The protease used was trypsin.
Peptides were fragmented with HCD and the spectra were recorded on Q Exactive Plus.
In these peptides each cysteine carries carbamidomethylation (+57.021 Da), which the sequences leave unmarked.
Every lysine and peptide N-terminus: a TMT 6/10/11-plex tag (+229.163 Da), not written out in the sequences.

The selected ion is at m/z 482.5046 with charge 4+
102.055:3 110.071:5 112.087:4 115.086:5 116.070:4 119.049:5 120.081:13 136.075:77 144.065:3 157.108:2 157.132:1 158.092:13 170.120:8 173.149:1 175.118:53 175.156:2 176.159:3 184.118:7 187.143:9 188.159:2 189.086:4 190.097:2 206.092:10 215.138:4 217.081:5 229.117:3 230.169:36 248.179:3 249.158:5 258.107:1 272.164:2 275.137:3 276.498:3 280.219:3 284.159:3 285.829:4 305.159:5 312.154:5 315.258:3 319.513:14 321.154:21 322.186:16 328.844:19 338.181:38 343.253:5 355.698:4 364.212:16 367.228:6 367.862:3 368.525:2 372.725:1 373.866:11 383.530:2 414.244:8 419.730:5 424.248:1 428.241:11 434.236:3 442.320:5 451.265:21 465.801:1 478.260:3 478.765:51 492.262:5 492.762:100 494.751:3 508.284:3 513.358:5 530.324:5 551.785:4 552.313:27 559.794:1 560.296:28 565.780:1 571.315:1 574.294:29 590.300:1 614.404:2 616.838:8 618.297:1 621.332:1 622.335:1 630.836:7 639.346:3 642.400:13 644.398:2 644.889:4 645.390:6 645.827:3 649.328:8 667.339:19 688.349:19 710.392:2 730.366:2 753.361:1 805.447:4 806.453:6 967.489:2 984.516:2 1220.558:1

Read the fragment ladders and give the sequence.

Neutral precursor mass: 1925.989 Da, from m/z 482.5046 at charge 4+.

y series, C-terminal residue first, counted from water plus a proton (19.018):
y1 175.118: +156.100 = R
y2 338.181: +163.063 = Y
y3 451.265: +113.084 = L/I
y4 552.313: +101.048 = T
y5 667.339: +115.026 = D
From the final y ion to the full peptide (MH+): 1259.66 = an open gap

Start at 1.007 (a proton) and follow the b series from the N-terminus:
b1 367.228: +366.221 = H with the terminal +229.16
b2 424.248: +57.020 = G
b3 571.315: +147.067 = F
b? 984.516: +413.201 = an open gap

Across the two ladders, b 984.516 to the complement of y 667.339: 276.15 = possibly L/I + Y (order not shown)

From these steps alone: HGF[gap 413.201][gap 276.15]DTLYR. L is written for L/I.

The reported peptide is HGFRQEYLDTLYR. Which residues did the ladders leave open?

RQE weighs 413.202, for the gap of 413.201.
YL weighs 276.147, for the gap of 276.15.
Calculated mass 1925.995 Da; observed 1925.989 Da.

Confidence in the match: near certain, 99%
Ions assigned:
102.055 imm E
110.071 imm H
112.087 imm R-NH3
120.081 imm F
136.075 imm Y
157.108 y1-H2O
158.092 y1-NH3
175.118 y1
184.118 b1++
187.143 internal TL-CO
189.086 internal DT-CO
215.138 internal TL
217.081 internal DT
229.117 internal LD
230.169 cleaved tag
258.107 internal QE
285.829 b5+++
321.154 y2-NH3
328.844 b6+++
338.181 y2
355.698 b4-NH3++
364.212 b4++
367.228 b1
419.730 b5-NH3++
424.248 b2
428.241 b5++
434.236 y3-NH3
451.265 y3
492.762 b6++
552.313 y4
565.780 b7-NH3++
571.315 b3
574.294 b7++
630.836 b8++
649.328 y5-H2O
667.339 y5
688.349 b9++
710.392 b4-NH3
730.366 b10-NH3++
967.489 b6-NH3
984.516 b6